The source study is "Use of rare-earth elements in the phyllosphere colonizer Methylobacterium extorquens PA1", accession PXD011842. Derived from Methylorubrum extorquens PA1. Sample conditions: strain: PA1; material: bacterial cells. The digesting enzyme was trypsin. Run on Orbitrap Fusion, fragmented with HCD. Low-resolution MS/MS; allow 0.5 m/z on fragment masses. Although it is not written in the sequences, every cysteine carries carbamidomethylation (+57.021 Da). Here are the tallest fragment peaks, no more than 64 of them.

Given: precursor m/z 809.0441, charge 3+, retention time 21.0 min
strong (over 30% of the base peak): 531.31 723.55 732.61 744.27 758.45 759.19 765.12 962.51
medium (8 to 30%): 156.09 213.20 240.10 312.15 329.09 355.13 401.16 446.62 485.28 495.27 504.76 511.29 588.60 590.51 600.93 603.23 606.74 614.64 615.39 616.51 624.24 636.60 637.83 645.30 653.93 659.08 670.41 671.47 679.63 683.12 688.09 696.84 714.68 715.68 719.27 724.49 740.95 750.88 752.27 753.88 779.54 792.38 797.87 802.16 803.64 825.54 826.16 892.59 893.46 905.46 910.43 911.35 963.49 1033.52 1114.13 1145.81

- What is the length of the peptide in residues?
  23 residues in total.

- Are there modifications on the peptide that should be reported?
  No modification to report.

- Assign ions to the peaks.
  156.09 is y1, 213.20 is y2, 401.16 is y4, 671.47 is y7, 905.46 is y9, 962.51 is y10, 1033.52 is y11, 645.30 is y13++, 802.16 is y16++, 910.43 is b8, 696.84 is b12++, 732.61 is b13++, 511.29 is y5-H2O, 240.10 is b2-NH3, 688.09 is b12-H2O++, 825.54 is b15-H2O++, 758.45 is y8 or y15++, 963.49 is y10 iso1

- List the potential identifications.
  QKHQTEASPEQQAGFSAAQTSGH
Confidence: 99%
Alternatives: none close

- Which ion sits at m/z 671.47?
  m/z 671.47, ion y7, the last 7 residues (AAQTSGH), charge 1+.

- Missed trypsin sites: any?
  1 (after K2).

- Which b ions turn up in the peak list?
  b8, b12 and b13.